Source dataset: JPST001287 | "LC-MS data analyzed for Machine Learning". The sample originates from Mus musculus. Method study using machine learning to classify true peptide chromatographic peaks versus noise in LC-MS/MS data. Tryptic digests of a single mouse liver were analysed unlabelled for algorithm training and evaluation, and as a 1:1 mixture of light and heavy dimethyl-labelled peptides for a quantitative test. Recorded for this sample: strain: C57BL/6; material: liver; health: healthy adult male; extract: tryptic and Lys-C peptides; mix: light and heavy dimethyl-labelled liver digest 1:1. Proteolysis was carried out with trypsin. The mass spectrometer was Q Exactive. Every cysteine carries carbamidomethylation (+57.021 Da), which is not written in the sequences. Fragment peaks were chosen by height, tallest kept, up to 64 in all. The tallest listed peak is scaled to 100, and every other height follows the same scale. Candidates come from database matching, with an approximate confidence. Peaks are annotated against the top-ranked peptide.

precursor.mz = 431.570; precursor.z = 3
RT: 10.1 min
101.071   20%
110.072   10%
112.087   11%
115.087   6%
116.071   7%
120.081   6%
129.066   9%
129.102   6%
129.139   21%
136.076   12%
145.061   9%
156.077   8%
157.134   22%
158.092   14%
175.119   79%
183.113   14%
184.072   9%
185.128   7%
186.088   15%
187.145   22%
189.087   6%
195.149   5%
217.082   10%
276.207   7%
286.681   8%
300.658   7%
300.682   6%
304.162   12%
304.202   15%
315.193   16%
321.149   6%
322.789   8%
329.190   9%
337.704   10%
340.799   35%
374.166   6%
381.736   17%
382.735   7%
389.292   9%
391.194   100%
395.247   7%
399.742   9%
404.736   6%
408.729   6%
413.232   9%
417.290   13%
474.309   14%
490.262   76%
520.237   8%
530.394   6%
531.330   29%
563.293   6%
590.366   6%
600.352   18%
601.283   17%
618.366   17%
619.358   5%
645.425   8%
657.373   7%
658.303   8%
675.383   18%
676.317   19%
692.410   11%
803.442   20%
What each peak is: 391.194: y3 | 175.119: y1 | 490.262: y4 | 531.330: b5 | 129.139: a1 | 803.442: b8 | 101.071: imm Q | 600.352: b6-H2O | 675.383: b7 | 618.366: b6 | 186.088: int GQ | 304.202: b2 | 158.092: y1-NH3 | 474.309: b4 | 417.290: b3 | 304.162: y2 | 112.087: imm R-NH3 | 217.082: int SE | 389.292: a3 | 329.190: b7-H2O++ | 145.061: int GS | 657.373: b7-H2O | 300.658: y5-H2O++ | 276.207: a2 | 189.087: int SE-CO | 590.366: a6 | 120.081: imm F | 374.166: y3-NH3 | 300.682: b6-H2O++
Match: K(me2)FIGGSGQVSER
Match probability: 90%
Elemental formula: C56H93N17O18
Calculated monoisotopic mass: 1291.6884 Da
Intensity explained: 61%
Bonds covered: 10 of 11
Protein match: Amine oxidase [flavin-containing] B (Maob, Q8BW75)
Protein's organism: Mus musculus
Precursor neutral mass: 1291.688 Da